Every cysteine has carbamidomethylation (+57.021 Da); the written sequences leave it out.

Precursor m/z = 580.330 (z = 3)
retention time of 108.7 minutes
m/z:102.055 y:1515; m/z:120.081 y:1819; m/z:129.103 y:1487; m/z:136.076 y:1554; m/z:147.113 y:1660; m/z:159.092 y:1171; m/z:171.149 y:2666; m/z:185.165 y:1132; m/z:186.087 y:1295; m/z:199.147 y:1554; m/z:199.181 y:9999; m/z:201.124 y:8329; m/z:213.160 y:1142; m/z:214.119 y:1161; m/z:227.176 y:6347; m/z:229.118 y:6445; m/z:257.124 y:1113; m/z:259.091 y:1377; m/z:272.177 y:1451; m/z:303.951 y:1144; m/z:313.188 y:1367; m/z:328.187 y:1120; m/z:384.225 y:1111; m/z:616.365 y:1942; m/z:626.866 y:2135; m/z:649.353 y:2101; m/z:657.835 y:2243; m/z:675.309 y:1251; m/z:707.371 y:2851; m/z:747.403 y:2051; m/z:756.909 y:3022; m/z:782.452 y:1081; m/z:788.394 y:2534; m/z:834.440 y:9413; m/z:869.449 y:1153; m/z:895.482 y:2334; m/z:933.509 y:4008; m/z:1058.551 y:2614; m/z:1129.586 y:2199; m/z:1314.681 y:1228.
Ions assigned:
* 147.113 = y1 +K
* 649.353 = y5
* 895.482 = y7 +FV
* 1058.551 = y8 +Y
* 1129.586 = y9 +A
* 1314.681 = y11 +NA
* 657.835 = y11²⁺
* 707.371 = y12²⁺ +V
* 756.909 = y13²⁺ +V
* 227.176 = b2 +IL
* 129.103 = y1-H2O
* 199.181 = a2
* 185.165 = int. LV-CO
* 186.087 = int. NA
* 213.160 = int. LV
* 214.119 = int. VN
* 257.124 = int. NAA
* 313.188 = int. VVN
* 384.225 = int. VVNA
* 120.081 = Imm-F
* 136.076 = Imm-Y
* 159.092 = Imm-W
Likeliest peptide: ILVVNAAYFVGKWMK
Assignment confidence: secure
Share of listed intensity explained: 50% | Residues whose order the peaks leave open: N5-A6, F9-V10, G11-M14
Probably co-isolated: DLVSMIQDLK (2+, m/z 581.31): b2 229.118, b3 328.187, y5 616.365, y6 747.403, y7 834.440, y8 933.509

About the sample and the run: The sample under study is from Mus musculus. Sample details: genotype: wild type; health: healthy. The proteins had been digested by trypsin. Acquisition: HCD on Q Exactive HF-X.